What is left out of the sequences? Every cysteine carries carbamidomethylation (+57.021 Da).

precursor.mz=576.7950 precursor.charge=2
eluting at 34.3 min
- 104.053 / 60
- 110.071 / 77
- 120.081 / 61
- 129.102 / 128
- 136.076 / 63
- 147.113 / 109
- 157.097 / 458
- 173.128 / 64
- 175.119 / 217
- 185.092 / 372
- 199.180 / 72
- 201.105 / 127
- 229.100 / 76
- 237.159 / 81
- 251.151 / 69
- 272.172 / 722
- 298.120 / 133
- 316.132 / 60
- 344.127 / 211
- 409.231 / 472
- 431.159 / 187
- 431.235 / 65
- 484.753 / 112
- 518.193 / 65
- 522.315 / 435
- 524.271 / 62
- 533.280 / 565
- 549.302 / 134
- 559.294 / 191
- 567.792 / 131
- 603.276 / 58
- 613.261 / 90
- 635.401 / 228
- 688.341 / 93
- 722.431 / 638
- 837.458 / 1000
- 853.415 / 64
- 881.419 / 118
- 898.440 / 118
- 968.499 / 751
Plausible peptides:
1. SPMDSLLHPR [0.99]
Modified residues: none
Chemical formula: C49H81N15O15S
Calculated mass: 1151.5757 Da
Error: -0.2 ppm
Share of listed intensity explained: 85%
Annotation: y7 at 837.46, y8 at 968.50, y2 at 272.17, y6 at 722.43, y9++ at 533.28, y3 at 409.23, a2 at 157.10, y4 at 522.32, b2 at 185.09, y5 at 635.40, y1 at 175.12, int PMD at 344.13, b4 at 431.16, b3-H2O at 298.12, prec-H2O++ at 567.79, int PM-CO at 201.11, b8 at 881.42, y8++ at 484.75, b6-H2O at 613.26, H immonium at 110.07, int PM at 229.10, int LH at 251.15, b5 at 518.19, y9-H2O++ at 524.27, M immonium at 104.05, b3 at 316.13

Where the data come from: Sample conditions: run type: standard. The peptide ions were fragmented by HCD. Source: synthetic peptides.